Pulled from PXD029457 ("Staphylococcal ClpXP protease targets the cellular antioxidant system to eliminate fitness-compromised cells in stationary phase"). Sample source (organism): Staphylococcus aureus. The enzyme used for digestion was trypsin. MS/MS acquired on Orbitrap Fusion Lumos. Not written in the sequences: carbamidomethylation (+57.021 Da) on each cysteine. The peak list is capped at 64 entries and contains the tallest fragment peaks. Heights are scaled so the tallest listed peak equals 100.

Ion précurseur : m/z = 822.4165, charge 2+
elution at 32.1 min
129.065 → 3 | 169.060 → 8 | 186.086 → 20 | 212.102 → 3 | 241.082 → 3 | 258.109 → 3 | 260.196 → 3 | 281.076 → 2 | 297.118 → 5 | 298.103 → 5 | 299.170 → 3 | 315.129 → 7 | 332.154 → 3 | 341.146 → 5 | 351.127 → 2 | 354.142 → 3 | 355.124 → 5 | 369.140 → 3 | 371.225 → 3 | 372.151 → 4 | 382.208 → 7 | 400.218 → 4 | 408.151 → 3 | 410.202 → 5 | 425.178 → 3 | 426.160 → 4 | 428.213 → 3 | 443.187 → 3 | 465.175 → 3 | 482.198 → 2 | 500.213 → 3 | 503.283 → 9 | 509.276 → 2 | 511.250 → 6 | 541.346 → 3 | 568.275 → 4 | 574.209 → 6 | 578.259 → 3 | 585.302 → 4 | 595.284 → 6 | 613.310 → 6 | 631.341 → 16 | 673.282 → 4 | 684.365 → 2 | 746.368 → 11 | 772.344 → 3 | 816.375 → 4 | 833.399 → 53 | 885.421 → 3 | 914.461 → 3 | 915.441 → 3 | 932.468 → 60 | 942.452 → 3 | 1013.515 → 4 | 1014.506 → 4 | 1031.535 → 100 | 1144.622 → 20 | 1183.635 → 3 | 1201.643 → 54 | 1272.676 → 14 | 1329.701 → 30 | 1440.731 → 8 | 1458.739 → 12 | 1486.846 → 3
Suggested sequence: GQEGAGIVVSDQNELK
How sure: 99%
Mods: none; Theoretical neutral mass: 1642.8162 Da; Error: +1.3 ppm; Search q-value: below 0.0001; From protein: Amidophosphoribosyltransferase (purF, P65831); Observed mass: 1642.818 Da; Order taken from the database: G1-Q2, N13-E14, L15-K16
Annotated peaks: 1031.535 y9, 932.468 y8, 1201.643 y11, 833.399 y7, 1329.701 y13, 186.086 b2, 1144.622 y10, 631.341 y5, 1272.676 y12, 1458.739 y14, 746.368 y6, 503.283 y4, 169.060 b2-NH3, 1440.731 y14-H2O, 315.129 b3, 595.284 b7-H2O, 298.103 b3-NH3, 297.118 b3-H2O, 355.124 b4-NH3, 1014.506 y9-NH3, 816.375 y7-NH3, 426.160 b5-NH3, 372.151 b4, 260.196 y2, 443.187 b5, 129.065 internal GA, 1183.635 y11-H2O, 500.213 b6, 915.441 y8-NH3, 371.225 y3-H2O, 425.178 b5-H2O, 258.109 internal QE, 914.461 y8-H2O, 299.170 internal GAGI, 354.142 b4-H2O, 482.198 b6-H2O